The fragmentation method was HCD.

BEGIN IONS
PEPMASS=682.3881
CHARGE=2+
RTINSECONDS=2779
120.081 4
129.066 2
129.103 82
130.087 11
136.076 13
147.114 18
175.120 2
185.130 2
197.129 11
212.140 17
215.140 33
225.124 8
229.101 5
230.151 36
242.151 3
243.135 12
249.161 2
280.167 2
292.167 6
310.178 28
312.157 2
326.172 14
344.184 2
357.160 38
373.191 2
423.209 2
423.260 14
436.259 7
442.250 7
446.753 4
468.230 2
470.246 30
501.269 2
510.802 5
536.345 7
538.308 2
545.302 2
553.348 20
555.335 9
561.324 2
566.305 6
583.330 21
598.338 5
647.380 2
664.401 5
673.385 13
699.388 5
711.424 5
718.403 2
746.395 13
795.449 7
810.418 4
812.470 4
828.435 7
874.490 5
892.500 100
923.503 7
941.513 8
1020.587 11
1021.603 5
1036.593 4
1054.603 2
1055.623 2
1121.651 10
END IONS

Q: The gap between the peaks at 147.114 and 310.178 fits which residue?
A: The two peaks differ by 163.064; this matches tyrosine (Y), residue mass 163.063.

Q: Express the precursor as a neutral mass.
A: Mass (neutral) 1362.762 Da, computed as (m/z − 1.00728) × 2.

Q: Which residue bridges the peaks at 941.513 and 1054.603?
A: The gap equals 113.090 and corresponds to leucine or isoleucine (L/I), which has a residue mass of 113.084.

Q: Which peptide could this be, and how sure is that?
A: ELTKPMQILYK
Confidence: very strong, 99%
Close rivals: -

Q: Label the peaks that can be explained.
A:
m/z 892.500: y(7)
m/z 129.103: y(1)-H2O
m/z 357.160: internal PMQ
m/z 230.151: internal TK
m/z 215.140: a(2)
m/z 470.246: internal PMQI
m/z 310.178: y(2)
m/z 583.330: internal PMQIL
m/z 147.114: y(1)
m/z 212.140: internal TK-H2O
m/z 423.260: y(3)
m/z 326.172: b(3)-H2O
m/z 673.385: precursor-H2O++
m/z 746.395: internal PMQILY
m/z 136.076: imm Y
m/z 243.135: b(2)
m/z 1020.587: y(8)
m/z 130.087: y(1)-NH3
m/z 1121.651: y(9)
m/z 225.124: b(2)-H2O
m/z 941.513: b(8)
m/z 795.449: y(6)
m/z 828.435: b(7)
m/z 923.503: b(8)-H2O
m/z 536.345: y(4)
m/z 292.167: y(2)-H2O
m/z 510.802: y(8)++
m/z 229.101: internal PM
m/z 664.401: y(5)
m/z 446.753: y(7)++
m/z 1036.593: b(9)-H2O
m/z 810.418: b(7)-H2O
m/z 242.151: internal QI
m/z 647.380: y(5)-NH3
m/z 1054.603: b(9)
m/z 373.191: internal MQI
m/z 344.184: b(3)
m/z 561.324: y(9)++

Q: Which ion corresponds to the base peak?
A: Assignment for m/z 892.500: y(7), i.e. the last 7 residues (PMQILYK), charge 1+.

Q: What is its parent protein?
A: CCR4-NOT transcription complex subunit 1 (CNOT1, A5YKK6), residues 2083 to 2093.